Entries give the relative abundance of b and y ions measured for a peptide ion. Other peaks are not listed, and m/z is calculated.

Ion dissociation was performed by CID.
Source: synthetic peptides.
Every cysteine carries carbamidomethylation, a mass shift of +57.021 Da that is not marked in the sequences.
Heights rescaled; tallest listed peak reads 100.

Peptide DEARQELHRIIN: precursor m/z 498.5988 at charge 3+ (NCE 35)
245.077[12%] = b2;
246.145[4%] = y2;
300.640[1%] = b5^2;
316.114[2%] = b3;
326.698[25%] = y5^2;
359.229[1%] = y3;
365.162[9%] = b6^2;
383.240[40%] = y6^2;
421.704[6%] = b7^2;
447.761[2%] = y7^2;
472.215[10%] = b4;
490.233[19%] = b8^2;
511.791[2%] = y8^2;
515.330[21%] = y4;
568.284[27%] = b9^2;
589.841[6%] = y9^2;
600.274[6%] = b5;
625.360[100%] = y10^2;
652.389[43%] = y5;
681.368[32%] = b11^2;
689.881[5%] = y11^2;
729.316[62%] = b6;
765.473[5%] = y6;
842.400[16%] = b7

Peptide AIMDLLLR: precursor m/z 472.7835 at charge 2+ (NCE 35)
175.119[4%] = y1;
185.128[24%] = b2;
288.203[17%] = y2;
316.169[7%] = b3;
380.723[22%] = y6^2;
401.287[13%] = y3;
431.196[5%] = b4;
437.265[3%] = y7^2;
514.371[6%] = y4;
544.280[9%] = b5;
629.398[25%] = y5;
657.364[12%] = b6;
760.439[100%] = y6;
770.448[7%] = b7

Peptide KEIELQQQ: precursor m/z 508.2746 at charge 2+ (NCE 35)
147.076[7%] = y1;
258.145[27%] = b2;
275.135[28%] = y2;
371.229[40%] = b3;
403.194[38%] = y3;
435.240[8%] = b7^2;
500.271[100%] = b4;
516.278[12%] = y4;
613.356[75%] = b5;
645.320[28%] = y5;
741.414[67%] = b6;
758.404[7%] = y6;
869.473[48%] = b7